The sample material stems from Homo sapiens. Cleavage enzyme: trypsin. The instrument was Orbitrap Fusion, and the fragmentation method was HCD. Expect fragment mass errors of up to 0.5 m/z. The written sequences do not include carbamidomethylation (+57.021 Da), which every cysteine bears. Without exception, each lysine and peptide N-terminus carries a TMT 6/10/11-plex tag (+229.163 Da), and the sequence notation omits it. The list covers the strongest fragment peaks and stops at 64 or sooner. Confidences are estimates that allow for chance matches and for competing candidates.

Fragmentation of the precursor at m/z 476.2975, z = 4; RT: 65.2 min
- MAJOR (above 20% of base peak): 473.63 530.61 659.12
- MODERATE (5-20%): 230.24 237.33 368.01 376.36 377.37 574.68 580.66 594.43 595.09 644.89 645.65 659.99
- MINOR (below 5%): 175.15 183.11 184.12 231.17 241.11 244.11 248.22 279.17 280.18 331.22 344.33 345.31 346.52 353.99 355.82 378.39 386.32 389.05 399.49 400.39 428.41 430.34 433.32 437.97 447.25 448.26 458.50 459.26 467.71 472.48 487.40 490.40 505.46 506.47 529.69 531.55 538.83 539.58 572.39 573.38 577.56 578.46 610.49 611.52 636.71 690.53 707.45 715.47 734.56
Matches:
* FKPDIQEIPK (0.98)
Modifications: only the fixed ones
Chemical formula: C81[13C]12H151N16[15N]3O22
Error: +0.7 ppm
Share of listed intensity explained: 50%
Backbone bonds with an ion: 5 of 9
From protein: Wings apart-like protein homolog (WAPL, Q7Z5K2)
Taxon: Homo sapiens
Observed mass: 1901.161 Da
Order taken from the database: F1-I5
Labelled peaks:
  237.33 y2 2+
  376.36 y1
  473.63 y2
  530.61 b5 2+
  594.43 b6 2+
  659.12 b7 2+